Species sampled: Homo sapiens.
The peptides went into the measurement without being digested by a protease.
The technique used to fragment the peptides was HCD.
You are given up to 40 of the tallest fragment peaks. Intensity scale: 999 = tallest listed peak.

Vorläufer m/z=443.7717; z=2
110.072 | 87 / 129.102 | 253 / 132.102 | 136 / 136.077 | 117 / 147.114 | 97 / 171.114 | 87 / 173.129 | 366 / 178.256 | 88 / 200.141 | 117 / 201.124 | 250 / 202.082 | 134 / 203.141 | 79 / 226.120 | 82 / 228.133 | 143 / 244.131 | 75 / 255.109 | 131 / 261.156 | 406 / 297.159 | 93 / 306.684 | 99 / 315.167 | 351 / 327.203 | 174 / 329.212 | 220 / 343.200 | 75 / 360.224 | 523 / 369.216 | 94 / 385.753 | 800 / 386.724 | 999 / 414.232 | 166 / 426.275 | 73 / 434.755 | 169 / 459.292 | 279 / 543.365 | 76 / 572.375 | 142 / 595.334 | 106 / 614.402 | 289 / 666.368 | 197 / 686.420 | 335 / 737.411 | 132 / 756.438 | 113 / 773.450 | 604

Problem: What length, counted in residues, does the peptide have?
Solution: A total of 8 residues.

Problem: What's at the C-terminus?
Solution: Lysine [K].

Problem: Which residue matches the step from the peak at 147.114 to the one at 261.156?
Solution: The spacing comes out at 114.042. That corresponds to asparagine (N), residue mass 114.043.

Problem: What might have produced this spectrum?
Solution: LSNLVVNK
Chance of being right: 0.99

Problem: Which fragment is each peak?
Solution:
y1 147.11
y2 261.16
y3 360.22
y4 459.29
y5 572.38
y6 686.42
y7 773.45
b2 201.12
b3 315.17
y1-H2O 129.10
y2-NH3 244.13
y3-NH3 343.20
b3-H2O 297.16
a2 173.13
internal NL-CO 200.14
internal SN 202.08
internal NL 228.13
internal NLV 327.20
internal SNLV 414.23

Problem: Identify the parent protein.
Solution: 26S proteasome non-ATPase regulatory subunit 12 (PSMD12, O00232), residues 393 to 400.

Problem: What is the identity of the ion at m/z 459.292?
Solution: The peak at m/z 459.292 is assigned to y4, which represents the last 4 residues (VVNK), charge 1+.

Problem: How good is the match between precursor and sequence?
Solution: Computed m/z 443.7715, giving +0.5 ppm error.